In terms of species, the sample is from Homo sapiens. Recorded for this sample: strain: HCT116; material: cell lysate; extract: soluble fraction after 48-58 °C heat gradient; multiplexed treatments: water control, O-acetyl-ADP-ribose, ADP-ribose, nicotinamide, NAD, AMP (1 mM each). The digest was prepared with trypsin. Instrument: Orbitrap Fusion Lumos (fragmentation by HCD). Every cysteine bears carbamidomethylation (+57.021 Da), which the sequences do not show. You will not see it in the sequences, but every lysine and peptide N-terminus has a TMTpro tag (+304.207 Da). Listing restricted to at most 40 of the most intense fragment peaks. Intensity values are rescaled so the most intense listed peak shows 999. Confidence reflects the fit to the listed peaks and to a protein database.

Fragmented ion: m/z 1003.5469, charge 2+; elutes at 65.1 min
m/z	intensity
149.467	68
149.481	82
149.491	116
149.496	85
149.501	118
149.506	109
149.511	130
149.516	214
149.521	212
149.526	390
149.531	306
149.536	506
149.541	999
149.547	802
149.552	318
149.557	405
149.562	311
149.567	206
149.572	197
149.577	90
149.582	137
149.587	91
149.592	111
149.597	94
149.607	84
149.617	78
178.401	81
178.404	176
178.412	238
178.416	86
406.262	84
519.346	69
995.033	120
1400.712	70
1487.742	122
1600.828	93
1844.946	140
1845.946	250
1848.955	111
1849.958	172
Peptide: TLSSVQNEVQEALQR 0.60
Precursor neutral mass: 2005.079 Da
Ion assignments:
b1	406.262
b2	519.346
p-NH3++	995.033
y12	1400.712
y13	1487.742
y14	1600.828